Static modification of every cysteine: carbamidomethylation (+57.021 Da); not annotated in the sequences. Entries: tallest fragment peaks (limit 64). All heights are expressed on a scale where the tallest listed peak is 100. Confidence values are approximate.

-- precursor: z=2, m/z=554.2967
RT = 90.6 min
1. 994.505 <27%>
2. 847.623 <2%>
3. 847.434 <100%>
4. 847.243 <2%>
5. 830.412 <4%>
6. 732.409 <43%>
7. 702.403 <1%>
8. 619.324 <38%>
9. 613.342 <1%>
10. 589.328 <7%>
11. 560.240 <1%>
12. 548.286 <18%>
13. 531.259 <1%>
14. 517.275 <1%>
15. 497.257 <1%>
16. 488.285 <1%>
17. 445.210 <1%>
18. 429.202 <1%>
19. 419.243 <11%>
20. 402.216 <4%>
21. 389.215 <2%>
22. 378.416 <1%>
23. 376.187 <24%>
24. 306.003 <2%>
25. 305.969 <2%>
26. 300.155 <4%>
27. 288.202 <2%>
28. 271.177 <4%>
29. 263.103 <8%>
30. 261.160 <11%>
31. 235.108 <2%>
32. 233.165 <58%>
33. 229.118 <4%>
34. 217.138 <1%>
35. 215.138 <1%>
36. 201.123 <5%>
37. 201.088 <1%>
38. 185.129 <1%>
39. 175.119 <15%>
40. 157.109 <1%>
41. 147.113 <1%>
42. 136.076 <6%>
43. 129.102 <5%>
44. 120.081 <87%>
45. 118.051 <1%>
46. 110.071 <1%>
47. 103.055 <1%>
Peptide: LFDLAEMIR (confidence 99%)
Mods: none; Monoisotopic mass: 1106.5794 Da; Explained intensity: 92%; Bond coverage: 8 of 8; Neutral mass: 1106.579 Da
Annotated peaks: {"120.08": "Imm-F", "157.11": "y1-H2O", "175.12": "y1", "185.13": "int. LA", "201.09": "int. AE", "201.12": "int. DL-CO", "229.12": "int. DL", "233.17": "a2", "235.11": "int. FD-CO", "261.16": "b2", "263.10": "int. FD", "271.18": "y2-NH3", "288.20": "y2", "300.16": "int. DLA", "376.19": "b3", "402.22": "y3-NH3", "419.24": "y3", "445.21": "int. LAEM", "531.26": "y4-NH3", "548.29": "y4", "619.32": "y5", "732.41": "y6", "830.41": "y7-NH3", "847.43": "y7", "994.51": "y8"}

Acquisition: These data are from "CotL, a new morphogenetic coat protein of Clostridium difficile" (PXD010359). Taxon: Clostridioides difficile 630. Conditions of this sample: strain: 630; material: spores; extract: total spore proteins, urea 8 M. The proteins were cleaved with trypsin. The fragmentation method was HCD, and the measurements were made on Q Exactive HF.